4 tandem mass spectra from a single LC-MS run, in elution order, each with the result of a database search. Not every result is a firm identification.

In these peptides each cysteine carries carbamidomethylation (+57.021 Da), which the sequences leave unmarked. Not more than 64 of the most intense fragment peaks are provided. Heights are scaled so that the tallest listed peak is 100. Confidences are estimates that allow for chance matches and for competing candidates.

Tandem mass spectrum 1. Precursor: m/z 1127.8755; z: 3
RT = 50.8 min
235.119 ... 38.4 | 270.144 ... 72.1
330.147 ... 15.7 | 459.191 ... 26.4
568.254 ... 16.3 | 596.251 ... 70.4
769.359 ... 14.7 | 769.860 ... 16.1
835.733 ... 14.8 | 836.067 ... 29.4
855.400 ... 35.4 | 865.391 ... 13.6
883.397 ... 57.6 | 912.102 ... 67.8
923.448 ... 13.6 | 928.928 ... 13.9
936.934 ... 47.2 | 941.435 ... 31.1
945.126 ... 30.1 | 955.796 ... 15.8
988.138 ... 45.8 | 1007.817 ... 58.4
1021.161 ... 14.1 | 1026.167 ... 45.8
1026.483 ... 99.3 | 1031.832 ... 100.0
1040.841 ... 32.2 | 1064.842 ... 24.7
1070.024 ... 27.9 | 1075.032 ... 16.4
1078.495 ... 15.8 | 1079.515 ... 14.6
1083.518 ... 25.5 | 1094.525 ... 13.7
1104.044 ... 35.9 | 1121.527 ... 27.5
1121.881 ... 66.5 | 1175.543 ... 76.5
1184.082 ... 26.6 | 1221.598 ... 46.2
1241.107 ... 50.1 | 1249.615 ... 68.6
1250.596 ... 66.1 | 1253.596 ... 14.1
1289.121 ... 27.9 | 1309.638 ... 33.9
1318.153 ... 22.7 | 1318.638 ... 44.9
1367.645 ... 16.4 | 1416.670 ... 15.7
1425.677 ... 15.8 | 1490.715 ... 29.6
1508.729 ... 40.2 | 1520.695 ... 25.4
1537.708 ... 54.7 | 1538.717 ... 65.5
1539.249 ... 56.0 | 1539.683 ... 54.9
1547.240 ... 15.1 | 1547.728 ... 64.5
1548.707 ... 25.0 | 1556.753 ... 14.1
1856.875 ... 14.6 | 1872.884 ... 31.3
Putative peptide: TSVPMTEHPVTQTVPTHPHQPHHTNVEVEN with an M+1 precursor (strong, 90%)
Protein's organism: Nematostella vectensis
Assigned peaks:
235.119 ... 38.4 = ? | 270.144 ... 72.1 = b3-H2O
330.147 ... 15.7 = int(PMT) | 459.191 ... 26.4 = int(PMTE)
568.254 ... 16.3 = ? | 596.251 ... 70.4 = int(PMTEH)
769.359 ... 14.7 = y13²⁺ | 769.860 ... 16.1 = y13²⁺ iso1
835.733 ... 14.8 = ? | 836.067 ... 29.4 = ?
855.400 ... 35.4 = a8 | 865.391 ... 13.6 = b8-H2O
883.397 ... 57.6 = b8 | 912.102 ... 67.8 = ?
923.448 ... 13.6 = ? | 928.928 ... 13.9 = ?
936.934 ... 47.2 = y16²⁺ | 941.435 ... 31.1 = y8
945.126 ... 30.1 = ? | 955.796 ... 15.8 = ?
988.138 ... 45.8 = ? | 1007.817 ... 58.4 = ?
1021.161 ... 14.1 = ? | 1026.167 ... 45.8 = ?
1026.483 ... 99.3 = ? | 1031.832 ... 100.0 = ?
1040.841 ... 32.2 = ? | 1064.842 ... 24.7 = y28³⁺
1070.024 ... 27.9 = ? | 1075.032 ... 16.4 = ?
1078.495 ... 15.8 = y9 | 1079.515 ... 14.6 = b10
1083.518 ... 25.5 = ? | 1094.525 ... 13.7 = b20-H2O²⁺
1104.044 ... 35.9 = ? | 1121.527 ... 27.5 = prec-H2O³⁺
1121.881 ... 66.5 = prec-NH3³⁺ | 1175.543 ... 76.5 = y10
1184.082 ... 26.6 = ? | 1221.598 ... 46.2 = ?
1241.107 ... 50.1 = y22-NH3²⁺ | 1249.615 ... 68.6 = y22²⁺
1250.596 ... 66.1 = ? | 1253.596 ... 14.1 = ?
1289.121 ... 27.9 = b23²⁺ | 1309.638 ... 33.9 = y23-NH3²⁺
1318.153 ... 22.7 = y23²⁺ | 1318.638 ... 44.9 = ?
1367.645 ... 16.4 = ? | 1416.670 ... 15.7 = ?
1425.677 ... 15.8 = ? | 1490.715 ... 29.6 = b14-H2O
1508.729 ... 40.2 = b14 | 1520.695 ... 25.4 = y13-NH3
1537.708 ... 54.7 = y13 | 1538.717 ... 65.5 = y27-NH3²⁺
1539.249 ... 56.0 = ? | 1539.683 ... 54.9 = ?
1547.240 ... 15.1 = y27²⁺ | 1547.728 ... 64.5 = ?
1548.707 ... 25.0 = ? | 1556.753 ... 14.1 = ?
1856.875 ... 14.6 = ? | 1872.884 ... 31.3 = y16

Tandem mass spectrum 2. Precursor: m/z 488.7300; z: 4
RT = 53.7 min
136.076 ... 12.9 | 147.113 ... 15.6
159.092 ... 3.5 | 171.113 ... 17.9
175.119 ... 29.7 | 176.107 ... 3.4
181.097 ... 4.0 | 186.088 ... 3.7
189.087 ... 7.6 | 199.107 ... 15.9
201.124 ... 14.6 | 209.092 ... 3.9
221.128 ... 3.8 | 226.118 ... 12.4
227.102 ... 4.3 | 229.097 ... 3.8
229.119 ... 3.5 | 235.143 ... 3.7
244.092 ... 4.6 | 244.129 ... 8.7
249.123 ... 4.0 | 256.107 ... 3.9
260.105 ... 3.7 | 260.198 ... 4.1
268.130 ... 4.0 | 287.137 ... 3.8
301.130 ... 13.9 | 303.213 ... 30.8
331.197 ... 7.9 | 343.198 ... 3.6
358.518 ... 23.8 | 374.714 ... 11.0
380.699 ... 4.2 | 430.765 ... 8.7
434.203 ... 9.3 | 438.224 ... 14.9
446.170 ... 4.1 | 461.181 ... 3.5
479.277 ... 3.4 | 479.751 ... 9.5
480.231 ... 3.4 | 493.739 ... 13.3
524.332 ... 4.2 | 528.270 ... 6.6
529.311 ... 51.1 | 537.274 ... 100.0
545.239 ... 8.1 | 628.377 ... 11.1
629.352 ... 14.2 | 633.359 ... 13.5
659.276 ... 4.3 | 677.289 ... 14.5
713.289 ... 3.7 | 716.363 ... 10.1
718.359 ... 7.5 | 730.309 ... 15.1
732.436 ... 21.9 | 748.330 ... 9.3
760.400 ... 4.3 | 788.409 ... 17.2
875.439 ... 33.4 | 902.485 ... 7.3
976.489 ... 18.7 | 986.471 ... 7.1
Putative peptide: FTGQAGN(deam)AMPTSCVPEKR (strong, 90%)
Protein's organism: Nematostella vectensis
Assigned peaks:
136.076 ... 12.9 = ? | 147.113 ... 15.6 = ?
159.092 ... 3.5 = ? | 171.113 ... 17.9 = int(PT-CO)
175.119 ... 29.7 = y1 | 176.107 ... 3.4 = ?
181.097 ... 4.0 = int(PT-H2O) | 186.088 ... 3.7 = int(GQ)
189.087 ... 7.6 = int(TS) | 199.107 ... 15.9 = int(PT)
201.124 ... 14.6 = ? | 209.092 ... 3.9 = int(PE-H2O)
221.128 ... 3.8 = a2 | 226.118 ... 12.4 = ?
227.102 ... 4.3 = int(PE) | 229.097 ... 3.8 = ?
229.119 ... 3.5 = ? | 235.143 ... 3.7 = ?
244.092 ... 4.6 = int(AGN(deam)) | 244.129 ... 8.7 = ?
249.123 ... 4.0 = b2 | 256.107 ... 3.9 = ?
260.105 ... 3.7 = int(CV) | 260.198 ... 4.1 = ?
268.130 ... 4.0 = ? | 287.137 ... 3.8 = int(TGQ)
301.130 ... 13.9 = ? | 303.213 ... 30.8 = y2
331.197 ... 7.9 = ? | 343.198 ... 3.6 = ?
358.518 ... 23.8 = y9³⁺ | 374.714 ... 11.0 = ?
380.699 ... 4.2 = ? | 430.765 ... 8.7 = ?
434.203 ... 9.3 = b4 | 438.224 ... 14.9 = y7²⁺
446.170 ... 4.1 = int(PTSC) | 461.181 ... 3.5 = ?
479.277 ... 3.4 = ? | 479.751 ... 9.5 = ?
480.231 ... 3.4 = y8-NH3²⁺ | 493.739 ... 13.3 = ?
524.332 ... 4.2 = ? | 528.270 ... 6.6 = y9-H2O²⁺
529.311 ... 51.1 = y4 | 537.274 ... 100.0 = y9²⁺
545.239 ... 8.1 = b6-NH3 | 628.377 ... 11.1 = y5
629.352 ... 14.2 = ? | 633.359 ... 13.5 = ?
659.276 ... 4.3 = b7-H2O | 677.289 ... 14.5 = b7
713.289 ... 3.7 = ? | 716.363 ... 10.1 = ?
718.359 ... 7.5 = ? | 730.309 ... 15.1 = b8-H2O
732.436 ... 21.9 = ? | 748.330 ... 9.3 = b8
760.400 ... 4.3 = ? | 788.409 ... 17.2 = y6
875.439 ... 33.4 = y7 | 902.485 ... 7.3 = ?
976.489 ... 18.7 = y8 | 986.471 ... 7.1 = ?

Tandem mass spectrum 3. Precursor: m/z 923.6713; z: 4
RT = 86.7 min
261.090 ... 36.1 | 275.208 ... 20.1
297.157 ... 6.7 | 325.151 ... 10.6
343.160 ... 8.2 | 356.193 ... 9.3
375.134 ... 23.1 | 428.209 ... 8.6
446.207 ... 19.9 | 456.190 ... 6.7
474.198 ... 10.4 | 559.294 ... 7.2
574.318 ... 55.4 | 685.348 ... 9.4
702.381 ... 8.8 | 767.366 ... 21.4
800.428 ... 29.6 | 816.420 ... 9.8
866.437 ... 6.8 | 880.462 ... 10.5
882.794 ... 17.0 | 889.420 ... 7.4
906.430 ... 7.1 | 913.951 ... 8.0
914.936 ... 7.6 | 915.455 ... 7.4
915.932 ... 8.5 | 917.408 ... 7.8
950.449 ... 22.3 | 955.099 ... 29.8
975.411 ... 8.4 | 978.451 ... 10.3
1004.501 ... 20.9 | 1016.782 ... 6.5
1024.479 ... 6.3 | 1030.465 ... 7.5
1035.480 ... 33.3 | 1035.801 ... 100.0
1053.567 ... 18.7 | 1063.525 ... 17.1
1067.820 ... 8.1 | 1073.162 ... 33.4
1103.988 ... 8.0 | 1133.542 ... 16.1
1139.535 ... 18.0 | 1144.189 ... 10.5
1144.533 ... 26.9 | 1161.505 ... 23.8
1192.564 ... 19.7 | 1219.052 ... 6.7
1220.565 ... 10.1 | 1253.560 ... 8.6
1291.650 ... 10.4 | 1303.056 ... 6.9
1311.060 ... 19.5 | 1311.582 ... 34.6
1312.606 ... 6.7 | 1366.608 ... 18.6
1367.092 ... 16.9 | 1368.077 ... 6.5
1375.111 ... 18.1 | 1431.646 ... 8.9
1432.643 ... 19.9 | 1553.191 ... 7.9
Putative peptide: MEGGVLGNALQDAIDEKGDQNGEESESTNGAPSDKK with an M+1 precursor (weak, 60%); MEGGVLGN(deam)ALQDAIDEKGDQNGEESESTNGAPSDKK (weak, 40%)
Protein's organism: Nematostella vectensis
Assigned peaks, assuming the first:
261.090 ... 36.1 = b2 | 275.208 ... 20.1 = y2
297.157 ... 6.7 = ? | 325.151 ... 10.6 = ?
343.160 ... 8.2 = int(EGGV) | 356.193 ... 9.3 = int(LGNA)
375.134 ... 23.1 = b4 | 428.209 ... 8.6 = ?
446.207 ... 19.9 = a5 | 456.190 ... 6.7 = b5-H2O
474.198 ... 10.4 = b5 | 559.294 ... 7.2 = ?
574.318 ... 55.4 = y5 | 685.348 ... 9.4 = y7-NH3
702.381 ... 8.8 = y7 | 767.366 ... 21.4 = ?
800.428 ... 29.6 = ? | 816.420 ... 9.8 = y8
866.437 ... 6.8 = ? | 880.462 ... 10.5 = ?
882.794 ... 17.0 = ? | 889.420 ... 7.4 = ?
906.430 ... 7.1 = ? | 913.951 ... 8.0 = ?
914.936 ... 7.6 = ? | 915.455 ... 7.4 = ?
915.932 ... 8.5 = ? | 917.408 ... 7.8 = ?
950.449 ... 22.3 = ? | 955.099 ... 29.8 = ?
975.411 ... 8.4 = y19²⁺ | 978.451 ... 10.3 = y28³⁺
1004.501 ... 20.9 = y10 | 1016.782 ... 6.5 = ?
1024.479 ... 6.3 = ? | 1030.465 ... 7.5 = y20-H2O²⁺
1035.480 ... 33.3 = y30³⁺ | 1035.801 ... 100.0 = ?
1053.567 ... 18.7 = ? | 1063.525 ... 17.1 = ?
1067.820 ... 8.1 = ? | 1073.162 ... 33.4 = y31³⁺
1103.988 ... 8.0 = y21²⁺ | 1133.542 ... 16.1 = y11
1139.535 ... 18.0 = ? | 1144.189 ... 10.5 = y34³⁺
1144.533 ... 26.9 = y34³⁺ iso1 | 1161.505 ... 23.8 = y22²⁺
1192.564 ... 19.7 = ? | 1219.052 ... 6.7 = ?
1220.565 ... 10.1 = y12 | 1253.560 ... 8.6 = y24²⁺
1291.650 ... 10.4 = ? | 1303.056 ... 6.9 = ?
1311.060 ... 19.5 = y25²⁺ | 1311.582 ... 34.6 = ?
1312.606 ... 6.7 = ? | 1366.608 ... 18.6 = y26-NH3²⁺
1367.092 ... 16.9 = ? | 1368.077 ... 6.5 = ?
1375.111 ... 18.1 = y26²⁺ | 1431.646 ... 8.9 = y27²⁺
1432.643 ... 19.9 = ? | 1553.191 ... 7.9 = ?

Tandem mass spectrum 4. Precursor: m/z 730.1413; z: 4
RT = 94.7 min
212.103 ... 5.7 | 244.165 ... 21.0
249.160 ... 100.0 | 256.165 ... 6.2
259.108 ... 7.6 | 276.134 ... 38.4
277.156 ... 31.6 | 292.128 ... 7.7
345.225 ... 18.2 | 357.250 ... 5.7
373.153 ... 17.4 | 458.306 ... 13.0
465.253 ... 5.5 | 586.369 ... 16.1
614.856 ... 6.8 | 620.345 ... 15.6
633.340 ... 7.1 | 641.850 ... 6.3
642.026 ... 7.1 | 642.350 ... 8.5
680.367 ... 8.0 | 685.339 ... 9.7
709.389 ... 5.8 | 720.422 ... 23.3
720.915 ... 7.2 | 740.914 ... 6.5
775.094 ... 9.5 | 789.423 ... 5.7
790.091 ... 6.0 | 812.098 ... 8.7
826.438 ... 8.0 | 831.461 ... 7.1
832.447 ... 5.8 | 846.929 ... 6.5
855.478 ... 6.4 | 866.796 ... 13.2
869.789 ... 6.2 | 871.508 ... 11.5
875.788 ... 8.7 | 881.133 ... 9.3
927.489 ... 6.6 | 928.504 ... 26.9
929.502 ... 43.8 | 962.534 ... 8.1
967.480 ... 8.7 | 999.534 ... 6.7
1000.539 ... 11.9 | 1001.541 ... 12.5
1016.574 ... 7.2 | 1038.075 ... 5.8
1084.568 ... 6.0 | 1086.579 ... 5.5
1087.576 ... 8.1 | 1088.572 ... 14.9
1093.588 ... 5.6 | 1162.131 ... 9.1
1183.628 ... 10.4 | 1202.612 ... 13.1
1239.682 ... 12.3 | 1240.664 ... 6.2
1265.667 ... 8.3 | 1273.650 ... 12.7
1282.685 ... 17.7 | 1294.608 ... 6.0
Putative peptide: YIFQYQSDVIHKIPNEANK(carb)QIGLR (very weak, 35%)
Assigned peaks:
212.103 ... 5.7 = ? | 244.165 ... 21.0 = ?
249.160 ... 100.0 = a2 | 256.165 ... 6.2 = ?
259.108 ... 7.6 = ? | 276.134 ... 38.4 = ?
277.156 ... 31.6 = b2 | 292.128 ... 7.7 = ?
345.225 ... 18.2 = y3 | 357.250 ... 5.7 = ?
373.153 ... 17.4 = ? | 458.306 ... 13.0 = y4
465.253 ... 5.5 = ? | 586.369 ... 16.1 = y5
614.856 ... 6.8 = ? | 620.345 ... 15.6 = ?
633.340 ... 7.1 = y11-NH3²⁺ | 641.850 ... 6.3 = y11²⁺
642.026 ... 7.1 = ? | 642.350 ... 8.5 = y11²⁺ iso1
680.367 ... 8.0 = ? | 685.339 ... 9.7 = ?
709.389 ... 5.8 = ? | 720.422 ... 23.3 = ?
720.915 ... 7.2 = ? | 740.914 ... 6.5 = ?
775.094 ... 9.5 = ? | 789.423 ... 5.7 = y20³⁺
790.091 ... 6.0 = ? | 812.098 ... 8.7 = ?
826.438 ... 8.0 = ? | 831.461 ... 7.1 = ?
832.447 ... 5.8 = ? | 846.929 ... 6.5 = ?
855.478 ... 6.4 = ? | 866.796 ... 13.2 = ?
869.789 ... 6.2 = ? | 871.508 ... 11.5 = y7
875.788 ... 8.7 = ? | 881.133 ... 9.3 = y22³⁺
927.489 ... 6.6 = ? | 928.504 ... 26.9 = ?
929.502 ... 43.8 = ? | 962.534 ... 8.1 = ?
967.480 ... 8.7 = ? | 999.534 ... 6.7 = ?
1000.539 ... 11.9 = ? | 1001.541 ... 12.5 = ?
1016.574 ... 7.2 = ? | 1038.075 ... 5.8 = y18²⁺
1084.568 ... 6.0 = ? | 1086.579 ... 5.5 = ?
1087.576 ... 8.1 = ? | 1088.572 ... 14.9 = ?
1093.588 ... 5.6 = y19-NH3²⁺ | 1162.131 ... 9.1 = ?
1183.628 ... 10.4 = y20²⁺ | 1202.612 ... 13.1 = ?
1239.682 ... 12.3 = ? | 1240.664 ... 6.2 = ?
1265.667 ... 8.3 = y11-NH3 | 1273.650 ... 12.7 = ?
1282.685 ... 17.7 = y11 | 1294.608 ... 6.0 = ?

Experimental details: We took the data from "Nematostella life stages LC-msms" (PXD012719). Source organism: Nematostella vectensis. Digestion protease: trypsin. The measurements used Q Exactive as the mass spectrometer and HCD for fragmentation.